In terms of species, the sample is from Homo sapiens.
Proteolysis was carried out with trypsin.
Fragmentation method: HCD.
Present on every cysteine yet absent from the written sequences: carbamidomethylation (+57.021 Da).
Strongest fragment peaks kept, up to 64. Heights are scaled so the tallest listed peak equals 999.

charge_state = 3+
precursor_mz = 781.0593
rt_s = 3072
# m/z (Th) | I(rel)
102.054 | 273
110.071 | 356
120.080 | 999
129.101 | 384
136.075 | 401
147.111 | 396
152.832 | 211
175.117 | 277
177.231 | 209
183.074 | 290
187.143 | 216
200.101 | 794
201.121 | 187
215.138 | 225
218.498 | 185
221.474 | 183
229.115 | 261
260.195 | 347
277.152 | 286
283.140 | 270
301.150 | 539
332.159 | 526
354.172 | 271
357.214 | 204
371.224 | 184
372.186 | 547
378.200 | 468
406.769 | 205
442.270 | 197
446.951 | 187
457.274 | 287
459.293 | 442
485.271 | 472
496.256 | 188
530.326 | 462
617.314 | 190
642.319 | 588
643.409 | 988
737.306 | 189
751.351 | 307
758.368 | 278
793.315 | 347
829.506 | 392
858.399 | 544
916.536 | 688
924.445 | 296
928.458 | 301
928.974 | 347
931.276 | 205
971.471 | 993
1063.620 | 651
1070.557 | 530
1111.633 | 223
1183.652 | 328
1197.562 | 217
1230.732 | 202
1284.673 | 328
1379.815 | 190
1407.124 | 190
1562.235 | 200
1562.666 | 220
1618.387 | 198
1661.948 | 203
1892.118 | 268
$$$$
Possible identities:
#1 AQTALPYAMN[Deamidated]SEFSSVLAAQLK (possible)
#2 AQTALPYAMNSEFSSVLAAQLK via the M+1 peak (possible)
The extra dalton could be deamidation or an isotope peak.
Taxon: Homo sapiens; Measured neutral mass: 2340.156 Da
Annotated peaks, assuming the first: y1 at 147.11, y2 at 260.20, y4 at 459.29, y5 at 530.33, y6 at 643.41, y8 at 829.51, y9 at 916.54, y10 at 1063.62, b2 at 200.10, b3 at 301.15, b4 at 372.19, b5 at 485.27, y1-H2O at 129.10, y3-NH3 at 371.22, y4-NH3 at 442.27, b2-NH3 at 183.07, b3-H2O at 283.14, b4-H2O at 354.17, a5 at 457.27, internal PYA at 332.16, imm E at 102.05, imm F at 120.08, imm Y at 136.08